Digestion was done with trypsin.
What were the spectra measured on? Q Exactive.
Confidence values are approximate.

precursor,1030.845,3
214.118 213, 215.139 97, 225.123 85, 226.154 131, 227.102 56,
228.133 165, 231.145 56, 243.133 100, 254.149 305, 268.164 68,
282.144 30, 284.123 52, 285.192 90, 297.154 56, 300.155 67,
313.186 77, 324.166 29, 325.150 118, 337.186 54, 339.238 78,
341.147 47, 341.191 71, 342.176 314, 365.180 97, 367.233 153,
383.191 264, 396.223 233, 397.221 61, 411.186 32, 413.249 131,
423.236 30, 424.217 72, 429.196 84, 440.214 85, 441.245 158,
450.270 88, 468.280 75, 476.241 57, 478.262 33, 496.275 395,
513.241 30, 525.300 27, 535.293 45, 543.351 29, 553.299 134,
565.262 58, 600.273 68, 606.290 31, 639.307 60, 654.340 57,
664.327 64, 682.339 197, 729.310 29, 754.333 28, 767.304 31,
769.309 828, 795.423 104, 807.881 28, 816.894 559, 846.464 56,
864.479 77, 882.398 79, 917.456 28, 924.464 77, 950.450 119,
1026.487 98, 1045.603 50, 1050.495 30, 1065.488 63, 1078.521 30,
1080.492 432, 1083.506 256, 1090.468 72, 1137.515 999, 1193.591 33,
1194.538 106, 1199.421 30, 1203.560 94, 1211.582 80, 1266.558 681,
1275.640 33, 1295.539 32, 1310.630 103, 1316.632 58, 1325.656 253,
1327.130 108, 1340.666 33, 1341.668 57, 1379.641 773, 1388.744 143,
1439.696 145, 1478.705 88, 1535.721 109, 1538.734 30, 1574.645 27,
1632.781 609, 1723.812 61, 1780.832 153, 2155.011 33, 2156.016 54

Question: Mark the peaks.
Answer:
341.19 → y_3
513.24 → y_5
600.27 → y_6
729.31 → y_7
1026.49 → y_10
1083.51 → y_11
1211.58 → y_12
606.29 → y_12++
1310.63 → y_13
1439.70 → y_14
1538.73 → y_15
1723.81 → y_18
1780.83 → y_19
2155.01 → y_23
1325.66 → y_28++
214.12 → b_3
342.18 → b_4
441.25 → b_5
1065.49 → y_11-H2O
1194.54 → y_12-NH3
882.40 → y_19-NH3++
1316.63 → y_28-H2O++
324.17 → b_4-H2O
325.15 → b_4-NH3
423.24 → b_5-H2O
424.22 → b_5-NH3
413.25 → a_5
228.13 → LGG internal
268.16 → VPA internal
282.14 → AVE-H2O internal
300.16 → AVE internal
367.23 → VPAV internal
383.19 → PAVD internal
396.22 → QVPA internal
496.28 → PAVDI internal
2156.02 → y_23 iso1

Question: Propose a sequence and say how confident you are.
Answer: GGVQVPAVDISSSLGGGAVEVQGPSLESGDHGK (secure)